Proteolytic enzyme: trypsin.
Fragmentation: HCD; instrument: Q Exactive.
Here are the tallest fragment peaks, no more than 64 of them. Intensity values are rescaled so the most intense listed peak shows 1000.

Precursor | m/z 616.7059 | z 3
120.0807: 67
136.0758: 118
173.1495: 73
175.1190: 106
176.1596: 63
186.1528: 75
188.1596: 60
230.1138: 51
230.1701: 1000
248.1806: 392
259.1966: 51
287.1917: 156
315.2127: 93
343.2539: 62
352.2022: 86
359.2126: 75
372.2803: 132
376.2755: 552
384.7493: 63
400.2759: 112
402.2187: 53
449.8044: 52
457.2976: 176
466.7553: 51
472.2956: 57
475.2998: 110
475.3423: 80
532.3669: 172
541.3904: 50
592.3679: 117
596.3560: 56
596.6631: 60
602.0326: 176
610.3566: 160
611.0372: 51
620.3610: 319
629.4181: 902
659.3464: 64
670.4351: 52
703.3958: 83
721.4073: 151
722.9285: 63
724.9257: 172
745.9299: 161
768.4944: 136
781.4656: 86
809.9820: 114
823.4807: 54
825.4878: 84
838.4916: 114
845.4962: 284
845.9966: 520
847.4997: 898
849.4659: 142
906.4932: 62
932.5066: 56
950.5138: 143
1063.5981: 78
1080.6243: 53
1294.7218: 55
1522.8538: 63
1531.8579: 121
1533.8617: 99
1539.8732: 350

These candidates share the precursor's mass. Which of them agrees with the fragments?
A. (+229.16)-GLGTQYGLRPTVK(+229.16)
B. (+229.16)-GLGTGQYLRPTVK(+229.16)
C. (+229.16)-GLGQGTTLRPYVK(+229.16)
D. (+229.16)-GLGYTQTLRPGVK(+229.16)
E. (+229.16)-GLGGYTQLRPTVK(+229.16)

The answer is D.

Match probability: 0.99
Peak labels:
* 230.1701 = whole tag
* 629.4181 = y4
* 376.2755 = y1
* 620.3610 = b4
* 457.2976 = b3
* 724.9257 = y11^2
* 532.3669 = y3
* 610.3566 = b9^2
* 287.1917 = b1
* 721.4073 = b5
* 950.5138 = b7
* 849.4659 = b6
* 768.4944 = y5-NH3
* 372.2803 = a2
* 136.0758 = imm. Y
* 592.3679 = a4
* 400.2759 = b2
* 315.2127 = y4^2
* 781.4656 = y12^2
* 703.3958 = b5-H2O
* 475.3423 = y2
* 1063.5981 = b8
* 384.7493 = y5-NH3^2
* 932.5066 = b7-H2O
* 449.8044 = y6^2
* 611.0372 = prec-NH3^3
* 230.1138 = TQ internal
* 259.1966 = a1